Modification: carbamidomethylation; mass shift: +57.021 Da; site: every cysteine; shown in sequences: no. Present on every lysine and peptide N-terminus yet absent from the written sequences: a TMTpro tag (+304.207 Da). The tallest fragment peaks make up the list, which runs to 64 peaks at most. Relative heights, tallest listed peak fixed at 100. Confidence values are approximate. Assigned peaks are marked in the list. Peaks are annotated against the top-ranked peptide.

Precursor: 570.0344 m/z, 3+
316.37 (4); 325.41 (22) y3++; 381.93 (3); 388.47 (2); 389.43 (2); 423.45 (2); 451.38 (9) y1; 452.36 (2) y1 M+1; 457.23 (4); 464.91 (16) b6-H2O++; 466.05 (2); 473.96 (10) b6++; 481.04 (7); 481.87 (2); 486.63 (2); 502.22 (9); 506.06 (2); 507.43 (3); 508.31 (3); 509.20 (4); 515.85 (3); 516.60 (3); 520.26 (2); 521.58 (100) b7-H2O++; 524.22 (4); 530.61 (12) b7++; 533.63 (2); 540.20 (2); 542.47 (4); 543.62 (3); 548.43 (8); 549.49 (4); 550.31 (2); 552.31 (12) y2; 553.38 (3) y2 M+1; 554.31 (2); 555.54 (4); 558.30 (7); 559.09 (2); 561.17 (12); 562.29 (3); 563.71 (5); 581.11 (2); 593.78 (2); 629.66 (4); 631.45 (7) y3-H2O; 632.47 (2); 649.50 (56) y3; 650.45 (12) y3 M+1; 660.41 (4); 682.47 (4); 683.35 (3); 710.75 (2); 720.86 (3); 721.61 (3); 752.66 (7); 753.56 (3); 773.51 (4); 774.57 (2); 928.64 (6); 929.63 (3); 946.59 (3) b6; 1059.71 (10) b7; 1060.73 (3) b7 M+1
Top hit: ILNSLTLPTK [0.90]
Elemental formula: C66[13C]14H140N14[15N]4O21 | Calculated monoisotopic mass: 1707.0792 Da | Mass error: +1.3 ppm | Intensity explained: 61% | Cleavages seen: 4 of 9 | Protein match: RPTOR independent companion of MTOR, complex 2 (Rictor, A0A8I5ZNG4) | Location: 1098-1107 | Taxon: Rattus norvegicus | Stretches of unproven order: I1-T6

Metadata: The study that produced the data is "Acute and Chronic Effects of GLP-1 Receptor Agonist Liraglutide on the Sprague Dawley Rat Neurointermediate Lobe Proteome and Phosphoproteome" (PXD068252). Sampled organism(s): Rattus norvegicus. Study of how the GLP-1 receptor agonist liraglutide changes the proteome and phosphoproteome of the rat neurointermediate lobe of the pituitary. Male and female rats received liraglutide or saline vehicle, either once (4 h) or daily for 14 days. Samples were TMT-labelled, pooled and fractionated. Recorded for this sample: material: neurointermediate lobe of pituitary; strain: Sprague Dawley; fraction: 12. The digesting enzyme was trypsin. MS2 spectra: CID, acquired on Orbitrap Fusion Lumos. Expect fragment mass errors of up to 0.5 m/z.